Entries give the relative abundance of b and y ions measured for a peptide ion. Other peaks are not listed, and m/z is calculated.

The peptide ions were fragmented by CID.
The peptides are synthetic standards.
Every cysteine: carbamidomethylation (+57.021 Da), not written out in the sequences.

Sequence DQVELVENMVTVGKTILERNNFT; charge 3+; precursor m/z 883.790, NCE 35
  (1154.104, 10000) = y20²⁺
  (1203.639, 9258) = y21²⁺
  (983.507, 6362) = y17²⁺
  (796.444, 2355) = y14²⁺
  (861.964, 1523) = y15²⁺
  (893.448, 1364) = y7
  (746.910, 1356) = y13²⁺
  (918.985, 1267) = y16²⁺
  (813.399, 1265) = b7
  (472.204, 1105) = b4
  (684.356, 1075) = b6
  (780.363, 895) = y6
  (1058.482, 833) = b9
  (1157.551, 797) = b10
  (822.419, 793) = b15²⁺
  (585.288, 767) = b5
  (1192.118, 739) = b21²⁺
  (343.161, 698) = b3
  (646.852, 601) = y11²⁺
  (1006.532, 565) = y8
  (927.442, 540) = b8
  (1107.579, 493) = y9
  (1265.652, 436) = b22²⁺
  (771.895, 372) = b14²⁺
  (1078.075, 311) = b19²⁺
  (618.341, 294) = y10²⁺
  (651.321, 254) = y5
  (1258.598, 250) = b11
  (696.386, 234) = y12²⁺
  (1357.667, 222) = b12
  (1135.096, 220) = b20²⁺
  (1000.024, 196) = b18²⁺
  (935.503, 158) = b17²⁺
  (1267.668, 144) = y22²⁺
  (554.293, 136) = y9²⁺
  (326.164, 114) = y5²⁺
  (267.134, 87) = y2
  (1492.812, 85) = y13
  (503.769, 75) = y8²⁺
  (1292.696, 71) = y11
  (1414.688, 57) = b13
  (447.227, 56) = y7²⁺
  (1643.831, 29) = b15
  (390.685, 26) = y6²⁺
  (1235.674, 25) = y10
  (381.177, 19) = y3
  (1391.764, 17) = y12
  (495.220, 13) = y4
  (244.093, 10) = b2

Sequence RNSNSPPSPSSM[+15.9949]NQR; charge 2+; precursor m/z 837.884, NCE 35
  (559.258, 10000) = b5
  (1116.510, 7031) = y10
  (472.226, 3730) = b4
  (271.151, 1638) = b2
  (1111.513, 1006) = b11
  (1203.542, 872) = y11
  (1518.660, 851) = y14
  (759.834, 850) = y14²⁺
  (558.759, 687) = y10²⁺
  (1372.591, 684) = b13
  (753.364, 647) = b7
  (840.396, 555) = b8
  (1500.650, 526) = b14
  (1317.585, 499) = y12
  (358.183, 484) = b3
  (750.828, 387) = b14²⁺
  (303.178, 365) = y2
  (1024.481, 358) = b10
  (1404.617, 301) = y13
  (564.256, 234) = y4
  (651.288, 165) = y5
  (417.220, 156) = y3
  (510.232, 152) = y9²⁺
  (1258.548, 139) = b12
  (1019.457, 106) = y9

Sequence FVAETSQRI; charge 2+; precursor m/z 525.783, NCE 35
  (804.421, 10000) = y7
  (460.235, 4485) = b8²⁺
  (247.144, 3572) = b2
  (503.294, 2776) = y4
  (604.341, 2673) = y5
  (733.384, 1857) = y6
  (447.224, 1354) = b4
  (318.181, 935) = b3
  (416.262, 728) = y3
  (402.714, 621) = y7²⁺
  (548.271, 564) = b5
  (288.203, 479) = y2
  (452.248, 265) = y8²⁺
  (763.362, 204) = b7
  (635.304, 189) = b6
  (919.463, 175) = b8
  (367.196, 147) = y6²⁺
  (903.489, 105) = y8
  (252.150, 83) = y4²⁺

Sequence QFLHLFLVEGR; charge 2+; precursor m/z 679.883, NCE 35
  (720.404, 10000) = y6
  (833.488, 7700) = y7
  (970.547, 7051) = y8
  (639.361, 3669) = b5
  (573.336, 3589) = y5
  (460.251, 3440) = y4
  (1083.631, 3433) = y9
  (361.183, 3271) = y3
  (542.319, 2883) = y9²⁺
  (485.777, 2744) = y8²⁺
  (232.140, 2734) = y2
  (1127.625, 2399) = b9
  (389.218, 1863) = b3
  (526.277, 1395) = b4
  (899.514, 1322) = b7
  (615.853, 1186) = y10²⁺
  (998.582, 1082) = b8
  (786.430, 1068) = b6
  (276.134, 910) = b2
  (592.827, 351) = b10²⁺
  (1184.646, 265) = b10
  (417.248, 181) = y7²⁺
  (1230.699, 163) = y10
  (564.316, 131) = b9²⁺
  (450.261, 122) = b7²⁺
  (287.171, 56) = y5²⁺

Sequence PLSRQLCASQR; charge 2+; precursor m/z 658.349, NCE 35
  (862.420, 10000) = y7
  (1141.578, 8423) = b10
  (621.277, 6035) = y5
  (609.822, 5273) = y10²⁺
  (734.361, 5059) = y6
  (571.293, 4790) = b10²⁺
  (1013.520, 4092) = b9
  (454.277, 4053) = b4
  (926.488, 3989) = b8
  (461.247, 3745) = y4
  (553.280, 3323) = y9²⁺
  (695.420, 3198) = b6
  (582.336, 3147) = b5
  (507.263, 3022) = b9²⁺
  (509.764, 2686) = y8²⁺
  (303.178, 2239) = y2
  (211.144, 2145) = b2
  (390.210, 1864) = y3
  (348.214, 1534) = b6²⁺
  (855.451, 1387) = b7
  (298.176, 1383) = b3
  (463.747, 975) = b8²⁺
  (428.229, 811) = b7²⁺
  (311.142, 620) = y5²⁺
  (431.714, 606) = y7²⁺
  (1218.637, 284) = y10
  (1018.521, 151) = y8

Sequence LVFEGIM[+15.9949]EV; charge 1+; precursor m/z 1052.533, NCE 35
  (840.381, 10000) = y7
  (935.454, 9722) = b8
  (659.376, 4922) = b6
  (806.412, 4084) = b7
  (693.312, 2749) = y6
  (394.164, 1857) = y3
  (546.292, 1545) = b5
  (564.270, 1456) = y5
  (507.248, 577) = y4
  (489.271, 522) = b4
  (360.228, 208) = b3
  (939.449, 145) = y8